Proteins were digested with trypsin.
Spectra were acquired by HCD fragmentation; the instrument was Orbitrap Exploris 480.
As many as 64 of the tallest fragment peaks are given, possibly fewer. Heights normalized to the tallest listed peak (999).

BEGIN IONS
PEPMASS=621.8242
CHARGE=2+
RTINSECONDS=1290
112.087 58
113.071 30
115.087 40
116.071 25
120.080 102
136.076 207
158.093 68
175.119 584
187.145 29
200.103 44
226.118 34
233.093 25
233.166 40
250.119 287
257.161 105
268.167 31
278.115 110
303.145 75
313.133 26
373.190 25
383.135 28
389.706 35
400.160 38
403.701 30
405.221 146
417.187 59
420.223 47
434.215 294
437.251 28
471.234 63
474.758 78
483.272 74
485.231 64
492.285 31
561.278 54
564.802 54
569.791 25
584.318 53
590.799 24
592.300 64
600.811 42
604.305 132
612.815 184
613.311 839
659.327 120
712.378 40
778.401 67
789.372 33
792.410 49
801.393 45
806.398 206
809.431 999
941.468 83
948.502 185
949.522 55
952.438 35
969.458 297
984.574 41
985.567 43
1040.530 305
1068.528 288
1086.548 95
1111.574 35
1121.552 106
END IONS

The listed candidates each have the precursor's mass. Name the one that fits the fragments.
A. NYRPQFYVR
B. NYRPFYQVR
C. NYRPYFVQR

A fits best.

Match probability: 99%
Identified fragments: 112.087 is immonium R-17; 120.080 is immonium F; 136.076 is immonium Y; 158.093 is y1-17; 175.119 is y1; 226.118 is int PQ; 250.119 is a2; 257.161 is y2-17; 278.115 is b2; 373.190 is int PQF; 403.701 is b6^2; 405.221 is y6^2; 417.187 is b3-17; 420.223 is y3-17; 434.215 is b3; 437.251 is y3; 474.758 is y7-17^2; 483.272 is y7^2; 485.231 is b7^2; 564.802 is y8^2; 584.318 is y4; 612.815 is prec-18^2; 613.311 is prec-17^2; 659.327 is b5; 712.378 is y5; 778.401 is a6; 789.372 is b6-17; 792.410 is y6-17; 806.398 is b6; 809.431 is y6; 941.468 is a7; 948.502 is y7-17; 952.438 is b7-17; 969.458 is b7; 1040.530 is a8; 1068.528 is b8; 1111.574 is y8-17